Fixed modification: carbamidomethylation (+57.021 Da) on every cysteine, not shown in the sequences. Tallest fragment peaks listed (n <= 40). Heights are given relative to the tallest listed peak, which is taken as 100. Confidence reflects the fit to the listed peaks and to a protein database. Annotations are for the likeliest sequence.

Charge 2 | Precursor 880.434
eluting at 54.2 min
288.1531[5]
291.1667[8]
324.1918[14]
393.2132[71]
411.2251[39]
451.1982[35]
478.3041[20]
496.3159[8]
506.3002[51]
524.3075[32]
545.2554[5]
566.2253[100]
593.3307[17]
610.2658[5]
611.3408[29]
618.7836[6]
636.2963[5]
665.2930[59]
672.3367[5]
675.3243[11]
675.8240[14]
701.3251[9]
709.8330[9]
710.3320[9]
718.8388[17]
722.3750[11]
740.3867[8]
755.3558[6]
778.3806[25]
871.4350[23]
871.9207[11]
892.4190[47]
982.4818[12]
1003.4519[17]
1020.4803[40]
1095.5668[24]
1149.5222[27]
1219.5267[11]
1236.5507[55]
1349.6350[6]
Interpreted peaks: 566.2253 y5 | 393.2132 b4-H2O | 665.2930 y6 | 1236.5507 y11 | 506.3002 b5-H2O | 892.4190 y8 | 1020.4803 y9 | 411.2251 b4 | 451.1982 y4 | 524.3075 b5 | 611.3408 b6 | 1149.5222 y10 | 778.3806 y7 | 1095.5668 b10 | 871.4350 parent-H2O++ | 1003.4519 y9-NH3 | 593.3307 b6-H2O | 718.8388 y13++ | 675.8240 y12++ 13C | 324.1918 b3 | 982.4818 b9 | 675.3243 y12++ | 871.9207 parent-NH3++ | 722.3750 b7-H2O | 1219.5267 y11-NH3 | 710.3320 y13-NH3++ | 709.8330 y13-H2O++ | 740.3867 b7 | 496.3159 a5 | 291.1667 y3 | 618.7836 y11++ | 1349.6350 y12 | 610.2658 y11-NH3++ | 288.1531 int. SLS
Plausible peptides:
- [-17.0265]-QLVSLSEQNLVDCSGK, almost certain
Mods: cyclisation to pyroglutamate on the N-terminus
Molecular formula: C73H122N20O28S
Monoisotopic mass: 1758.8458 Da
Matched intensity: 94%
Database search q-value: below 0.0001

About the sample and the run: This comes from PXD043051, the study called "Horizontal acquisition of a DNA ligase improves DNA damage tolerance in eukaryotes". Organism(s): Adineta vaga. Conditions of this sample: material: whole animal soluble protein extract. Proteins were cut into peptides with trypsin. Instrument for these spectra: timsTOF Pro.